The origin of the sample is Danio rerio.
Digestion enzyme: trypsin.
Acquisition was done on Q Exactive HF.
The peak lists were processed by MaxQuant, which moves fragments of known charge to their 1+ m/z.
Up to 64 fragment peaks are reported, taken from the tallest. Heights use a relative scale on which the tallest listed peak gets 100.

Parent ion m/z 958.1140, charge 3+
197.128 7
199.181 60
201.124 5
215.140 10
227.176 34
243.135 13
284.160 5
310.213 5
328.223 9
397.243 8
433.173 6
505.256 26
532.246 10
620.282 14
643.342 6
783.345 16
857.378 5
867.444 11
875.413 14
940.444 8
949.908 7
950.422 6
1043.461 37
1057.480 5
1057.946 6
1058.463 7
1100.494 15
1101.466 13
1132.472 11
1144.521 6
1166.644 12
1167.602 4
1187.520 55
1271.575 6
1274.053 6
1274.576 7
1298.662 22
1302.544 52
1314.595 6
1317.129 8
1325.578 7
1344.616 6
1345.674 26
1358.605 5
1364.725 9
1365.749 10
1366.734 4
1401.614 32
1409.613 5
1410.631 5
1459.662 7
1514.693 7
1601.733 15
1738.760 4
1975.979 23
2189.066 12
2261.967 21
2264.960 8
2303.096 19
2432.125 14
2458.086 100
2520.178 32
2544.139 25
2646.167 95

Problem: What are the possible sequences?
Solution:
  IITSPVFTDC(+57.02)HSLVDSGPYYDAC(+57.02)VR | 0.99

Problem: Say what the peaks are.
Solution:
197.128 → int. PV
199.181 → a2
201.124 → int. SL
215.140 → int. IT
227.176 → b2
284.160 → int. SPV
310.213 → b3-H2O
328.223 → b3
397.243 → b4-H2O
505.256 → y4
620.282 → y5
783.345 → y6
949.908 → y16++
1043.461 → y8
1057.946 → y18++
1100.494 → y9
1187.520 → y10
1302.544 → y11
1314.595 → y23-H2O++
1401.614 → y12
1514.693 → y13
1601.733 → y14
2261.967 → y19
2458.086 → y21
2646.167 → y23